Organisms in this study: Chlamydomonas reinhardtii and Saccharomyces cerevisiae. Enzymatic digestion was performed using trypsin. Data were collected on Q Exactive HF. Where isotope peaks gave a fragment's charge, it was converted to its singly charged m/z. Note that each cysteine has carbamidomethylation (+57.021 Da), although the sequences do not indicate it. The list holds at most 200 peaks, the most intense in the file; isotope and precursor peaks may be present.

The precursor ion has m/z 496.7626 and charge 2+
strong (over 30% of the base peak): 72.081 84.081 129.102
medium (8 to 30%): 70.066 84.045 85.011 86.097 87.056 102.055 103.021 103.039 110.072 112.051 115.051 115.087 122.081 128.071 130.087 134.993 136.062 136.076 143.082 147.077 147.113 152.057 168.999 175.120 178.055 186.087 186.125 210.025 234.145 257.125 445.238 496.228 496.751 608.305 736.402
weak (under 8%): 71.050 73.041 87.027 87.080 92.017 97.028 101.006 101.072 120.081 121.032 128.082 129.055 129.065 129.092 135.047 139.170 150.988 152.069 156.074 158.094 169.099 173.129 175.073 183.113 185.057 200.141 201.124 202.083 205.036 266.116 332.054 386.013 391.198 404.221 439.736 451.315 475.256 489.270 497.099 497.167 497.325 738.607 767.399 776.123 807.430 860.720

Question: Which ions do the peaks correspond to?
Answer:
147.113 y1
234.145 y2
445.238 y4
608.305 y5
736.402 y6
807.430 y7
404.221 y7^2
439.736 y8^2
115.051 b1
186.087 b2
257.125 b3
129.102 y1-H2O
130.087 y1-NH3
87.056 a1
158.094 a2
70.066 immonium P
84.081 immonium K-NH3
136.076 immonium Y

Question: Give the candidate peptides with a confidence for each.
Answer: (+43.01)-AAAKYPNSK
ID confidence: 85%
Not ruled out: anything else - 15%

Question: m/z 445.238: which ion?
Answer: m/z 445.238 = y4; the last 4 residues (PNSK), charge 1+.